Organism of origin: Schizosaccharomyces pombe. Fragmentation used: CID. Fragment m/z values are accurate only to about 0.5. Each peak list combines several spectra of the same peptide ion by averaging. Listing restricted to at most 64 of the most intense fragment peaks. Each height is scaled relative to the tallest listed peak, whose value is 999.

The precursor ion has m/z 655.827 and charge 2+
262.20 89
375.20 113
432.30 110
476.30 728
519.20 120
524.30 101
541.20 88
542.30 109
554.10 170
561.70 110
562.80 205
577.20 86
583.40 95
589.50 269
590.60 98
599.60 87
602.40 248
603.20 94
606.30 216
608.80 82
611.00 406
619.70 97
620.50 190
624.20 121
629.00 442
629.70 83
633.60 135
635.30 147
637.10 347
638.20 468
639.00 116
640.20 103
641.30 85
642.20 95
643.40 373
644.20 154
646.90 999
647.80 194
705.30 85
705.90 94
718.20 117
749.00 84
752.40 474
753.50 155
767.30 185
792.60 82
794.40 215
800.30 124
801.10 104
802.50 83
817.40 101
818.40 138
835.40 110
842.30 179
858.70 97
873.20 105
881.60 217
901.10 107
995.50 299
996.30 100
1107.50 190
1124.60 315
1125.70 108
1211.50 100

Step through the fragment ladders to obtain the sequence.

Precursor: m/z 655.827; charge: 2+; neutral mass: 1309.639 Da.

y ions: C-terminus first, starting mass water plus a proton (19.018):
y2 262.20: +243.18 = maybe D + K/Q, or E + N, or G + W, or R + S; order not shown
y3 375.20: +113.00 = L/I
y4 476.30: +101.10 = T
y5 589.50: +113.20 = L/I
y6 752.40: +162.90 = Y
y7 881.60: +129.20 = E
y8 995.50: +113.90 = N
y9 1124.60: +129.10 = E
y10 1211.50: +86.90 = S
Step from the final y ion to the whole peptide (MH+): 99.15 = V

That gives VSENEYLTL<gap 243.18>; these steps do not settle the rest. Leu and Ile weigh the same, so both are written L.

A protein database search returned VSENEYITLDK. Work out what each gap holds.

DK accounts for the 243.18 gap (calc. 243.122).
Whole peptide: calculated 1309.640 Da, measured 1309.639.

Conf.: high
Peak identities:
mz,ion
262.20,y2+
375.20,y3+
476.30,y4+
541.20,b5-H2O+
542.30,b5-NH3+
562.80,y9++
589.50,y5+
590.60,y5+ M+1
606.30,y10++
646.90,precursor-H2O++
705.30,b6-NH3+
752.40,y6+
753.50,y6+ M+1
817.40,b7-H2O+
818.40,b7-NH3+
835.40,b7+
881.60,y7+
995.50,y8+
1124.60,y9+
1125.70,y9+ M+1
1211.50,y10+